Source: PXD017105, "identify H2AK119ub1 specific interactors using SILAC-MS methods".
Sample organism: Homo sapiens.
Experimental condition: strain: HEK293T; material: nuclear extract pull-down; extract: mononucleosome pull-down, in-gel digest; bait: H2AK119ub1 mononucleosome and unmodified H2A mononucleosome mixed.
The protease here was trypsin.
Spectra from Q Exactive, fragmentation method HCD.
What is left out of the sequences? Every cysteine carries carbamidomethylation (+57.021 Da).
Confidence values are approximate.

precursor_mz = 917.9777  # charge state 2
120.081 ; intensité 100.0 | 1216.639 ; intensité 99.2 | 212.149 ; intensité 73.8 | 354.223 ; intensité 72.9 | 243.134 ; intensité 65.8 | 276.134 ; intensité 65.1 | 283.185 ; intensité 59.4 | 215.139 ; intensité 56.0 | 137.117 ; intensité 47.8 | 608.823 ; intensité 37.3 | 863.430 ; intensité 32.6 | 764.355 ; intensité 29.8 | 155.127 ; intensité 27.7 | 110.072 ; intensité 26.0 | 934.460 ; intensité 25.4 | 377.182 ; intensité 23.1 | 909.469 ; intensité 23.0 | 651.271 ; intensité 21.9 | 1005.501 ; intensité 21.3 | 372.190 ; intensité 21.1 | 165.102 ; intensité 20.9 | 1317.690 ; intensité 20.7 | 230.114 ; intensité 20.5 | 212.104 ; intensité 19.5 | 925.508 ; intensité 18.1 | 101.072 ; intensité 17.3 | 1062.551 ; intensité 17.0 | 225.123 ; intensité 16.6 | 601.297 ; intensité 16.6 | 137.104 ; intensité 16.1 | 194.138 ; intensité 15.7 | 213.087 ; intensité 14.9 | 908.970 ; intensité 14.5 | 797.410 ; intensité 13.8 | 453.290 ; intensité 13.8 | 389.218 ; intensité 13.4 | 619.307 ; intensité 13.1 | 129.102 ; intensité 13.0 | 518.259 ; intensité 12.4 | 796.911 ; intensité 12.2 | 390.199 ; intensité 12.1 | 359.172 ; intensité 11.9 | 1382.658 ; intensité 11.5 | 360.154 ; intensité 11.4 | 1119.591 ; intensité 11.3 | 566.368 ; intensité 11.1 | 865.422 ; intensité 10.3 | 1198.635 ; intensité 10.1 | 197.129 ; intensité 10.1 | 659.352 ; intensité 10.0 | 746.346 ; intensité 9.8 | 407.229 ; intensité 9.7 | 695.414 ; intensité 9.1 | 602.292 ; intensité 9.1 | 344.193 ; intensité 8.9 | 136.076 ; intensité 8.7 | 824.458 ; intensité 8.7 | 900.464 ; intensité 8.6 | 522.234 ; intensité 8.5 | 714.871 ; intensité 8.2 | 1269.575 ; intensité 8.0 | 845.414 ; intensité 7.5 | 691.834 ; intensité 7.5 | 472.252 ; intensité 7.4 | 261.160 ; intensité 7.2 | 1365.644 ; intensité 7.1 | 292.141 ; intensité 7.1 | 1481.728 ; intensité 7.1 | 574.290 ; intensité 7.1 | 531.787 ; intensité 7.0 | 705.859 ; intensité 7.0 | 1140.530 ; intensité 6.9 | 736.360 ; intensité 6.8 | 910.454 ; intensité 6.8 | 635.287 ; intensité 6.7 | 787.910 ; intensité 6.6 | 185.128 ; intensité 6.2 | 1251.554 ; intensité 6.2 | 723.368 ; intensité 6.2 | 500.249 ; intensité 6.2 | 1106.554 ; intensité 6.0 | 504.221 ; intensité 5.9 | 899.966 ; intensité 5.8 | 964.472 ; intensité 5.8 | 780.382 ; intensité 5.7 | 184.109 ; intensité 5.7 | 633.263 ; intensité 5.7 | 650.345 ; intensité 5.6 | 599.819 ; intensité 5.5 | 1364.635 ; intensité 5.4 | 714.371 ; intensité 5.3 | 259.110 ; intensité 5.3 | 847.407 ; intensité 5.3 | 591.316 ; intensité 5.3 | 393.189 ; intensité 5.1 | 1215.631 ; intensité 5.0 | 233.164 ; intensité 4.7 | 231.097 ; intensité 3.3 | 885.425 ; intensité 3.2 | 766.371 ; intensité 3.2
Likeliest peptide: ELFQTPGHTEELVAAGK(+8)
ID confidence: 0.99
Close rivals: n/a
Modified residues: a heavy SILAC label on K17 | Chemical formula: C75[13C]6H127N19[15N]2O27 | Theoretical neutral mass: 1833.9352 Da | Error: +3.1 ppm | Intensity explained: 78% | Protein match: Proliferation marker protein Ki-67 (MKI67, P46013) | Residues: 1229-1245 | Species: Homo sapiens | Neutral mass: 1833.941 Da | Residues whose order the peaks leave open: E1-L2
Labelled peaks: immonium Q = 101.072; immonium H = 110.072; immonium F = 120.081; y1-H2O = 137.117; y1 = 155.127; y2-H2O = 194.138; internal QT-H2O = 212.104; y2 = 212.149; internal TE-H2O = 213.087; a2 = 215.139; b2-H2O = 225.123; internal QT = 230.114; internal TE = 231.097; internal LF-CO = 233.164; b2 = 243.134; internal LF = 261.160; internal FQ = 276.134; y3 = 283.185; internal PGH = 292.141; y4 = 354.223; internal FQT-H2O = 359.172; b3-H2O = 372.190; internal FQT = 377.182; internal LFQ = 389.218; b3 = 390.199; internal TPGH = 393.189; y5 = 453.290; b4-H2O = 500.249; b4 = 518.259; internal PGHTE = 522.234; y10^2 = 531.787; y6 = 566.368; a5 = 591.316; y12-H2O^2 = 599.819; b5-H2O = 601.297; y12^2 = 608.823; b5 = 619.307; b11^2 = 635.287; y13-H2O^2 = 650.345; internal PGHTEE = 651.271; y13^2 = 659.352; b12^2 = 691.834; y7 = 695.414; y14-H2O^2 = 714.371; y14-NH3^2 = 714.871; y14^2 = 723.368; y15-H2O^2 = 787.910; y15^2 = 796.911; y15^2 M+1 = 797.410; y8 = 824.458; prec-H2O^2 = 908.970; prec-NH3^2 = 909.469; y9 = 925.508; y11 = 1119.591; b10 = 1140.530; y12-H2O = 1198.635; y12 = 1216.639; b11-H2O = 1251.554; b11 = 1269.575; y13 = 1317.690; b12-H2O = 1364.635; b12-NH3 = 1365.644; b12 = 1382.658; b13 = 1481.728